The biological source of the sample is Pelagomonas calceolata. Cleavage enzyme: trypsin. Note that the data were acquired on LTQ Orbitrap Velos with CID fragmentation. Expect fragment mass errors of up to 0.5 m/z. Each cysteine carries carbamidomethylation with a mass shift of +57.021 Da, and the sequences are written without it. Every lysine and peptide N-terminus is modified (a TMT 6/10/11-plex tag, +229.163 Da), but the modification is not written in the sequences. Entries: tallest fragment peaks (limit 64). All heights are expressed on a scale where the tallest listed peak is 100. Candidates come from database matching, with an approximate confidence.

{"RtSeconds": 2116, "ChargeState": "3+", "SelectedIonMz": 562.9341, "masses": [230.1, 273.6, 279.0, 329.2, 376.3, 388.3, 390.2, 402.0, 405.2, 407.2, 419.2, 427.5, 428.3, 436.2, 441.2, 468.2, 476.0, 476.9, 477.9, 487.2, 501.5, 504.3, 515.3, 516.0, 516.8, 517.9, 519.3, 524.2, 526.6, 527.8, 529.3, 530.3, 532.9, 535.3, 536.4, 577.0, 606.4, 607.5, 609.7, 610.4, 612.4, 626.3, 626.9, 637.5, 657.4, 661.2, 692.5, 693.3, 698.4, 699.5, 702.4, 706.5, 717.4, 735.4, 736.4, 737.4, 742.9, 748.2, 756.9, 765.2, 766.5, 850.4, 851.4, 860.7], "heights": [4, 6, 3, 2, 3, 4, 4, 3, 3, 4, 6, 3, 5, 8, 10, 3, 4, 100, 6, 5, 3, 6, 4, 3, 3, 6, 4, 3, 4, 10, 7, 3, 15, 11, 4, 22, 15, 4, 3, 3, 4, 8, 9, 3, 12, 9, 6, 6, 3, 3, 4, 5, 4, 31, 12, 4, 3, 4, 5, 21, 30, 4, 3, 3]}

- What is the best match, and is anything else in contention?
  CRQYDEAVCTR 0.99

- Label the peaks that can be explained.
  436.2 → y3
535.3 → y4
606.4 → y5
735.4 → y6
850.4 → y7
390.2 → b1
476.9 → b5²⁺
577.0 → b7²⁺
657.4 → b3-NH3
536.4 → y4 13C
607.5 → y5 13C
736.4 → y6 13C
851.4 → y7 13C